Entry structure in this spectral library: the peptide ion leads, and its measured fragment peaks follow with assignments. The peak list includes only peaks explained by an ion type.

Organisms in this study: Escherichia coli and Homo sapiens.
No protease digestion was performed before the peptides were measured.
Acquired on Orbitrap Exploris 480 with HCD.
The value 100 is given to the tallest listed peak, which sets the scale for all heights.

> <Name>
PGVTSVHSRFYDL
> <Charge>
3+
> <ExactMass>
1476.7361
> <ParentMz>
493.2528
Mass	int	assignment
110.0713	76.3	H immonium
120.0809	40.6	F immonium
129.1023	100.0	GV-CO internal
132.1019	23.5	y_1
136.0758	34.7	Y immonium
155.0818	39.2	b_2
157.0971	11.5	GV internal
201.1233	17.4	VT internal
254.1507	15.2	b_3
469.2276	27.5	y_7^2
612.8064	25.4	y_10^2
673.8268	13.3	b_12^2
690.8491	40.6	y_12^2
800.3945	70.1	y_6
937.4543	65.3	y_7
1123.5540	15.8	y_9
1224.5977	14.7	y_10
END
Match probability: 0.99

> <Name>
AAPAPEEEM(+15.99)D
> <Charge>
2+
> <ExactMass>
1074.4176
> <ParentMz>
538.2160
Mass	int	assignment
115.0866	59.1	a_2
134.0451	44.0	y_1
143.0817	36.6	b_2
217.0818	37.1	y_2-CH4SO
240.1342	90.7	b_3
281.0812	71.5	y_2
311.1730	19.9	b_4
356.1452	59.0	PEE internal
395.1928	37.0	PAPE internal
485.1872	53.4	PEEE internal
653.2763	65.9	PAPEEE internal
701.2603	80.5	y_6-CH4SO
765.2587	100.0	y_6
772.3029	19.7	y_7-CH4SO
END
Match probability: 0.99